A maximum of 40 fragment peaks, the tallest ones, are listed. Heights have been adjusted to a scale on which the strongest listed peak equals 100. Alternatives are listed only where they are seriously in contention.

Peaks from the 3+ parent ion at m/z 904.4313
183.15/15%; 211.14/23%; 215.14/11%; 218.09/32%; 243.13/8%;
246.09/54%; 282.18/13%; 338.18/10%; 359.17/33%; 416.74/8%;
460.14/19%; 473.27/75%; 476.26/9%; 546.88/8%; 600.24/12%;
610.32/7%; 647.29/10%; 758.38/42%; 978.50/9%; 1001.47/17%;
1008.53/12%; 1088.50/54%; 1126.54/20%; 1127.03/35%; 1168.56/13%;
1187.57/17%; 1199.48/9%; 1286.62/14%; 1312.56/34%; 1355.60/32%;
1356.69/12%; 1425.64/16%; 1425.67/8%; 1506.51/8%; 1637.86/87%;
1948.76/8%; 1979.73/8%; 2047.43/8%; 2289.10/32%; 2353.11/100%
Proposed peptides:
1. NMITGAAQM[Oxidation]DGAILVVSGADGPMPQTK and a sodium ion in place of a proton (+21.982 Da), position not fixed by the fragments [0.40]
Assignments:
  215.14 internal IT
  218.09 a_2
  246.09 b_2
  359.17 b_3
  473.27 y_4
  758.38 y_7
  1001.47 y_10
  1088.50 y_11
  1126.54 y_23++
  1187.57 y_12
  1199.48 b_12
  1312.56 b_13
  1425.64 b_14
  2289.10 y_24-CH4SO
  2353.11 y_24

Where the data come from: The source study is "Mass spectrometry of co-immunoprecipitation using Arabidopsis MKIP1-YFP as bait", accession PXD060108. The analysed material came from Arabidopsis thaliana. Experimental condition: strain: Col-0; extract: anti-YFP co-immunoprecipitate. Proteins were cut into peptides with trypsin. MS used: Q Exactive. Processing: isotope clusters collapsed and converted to charge 1; other peaks left as measured.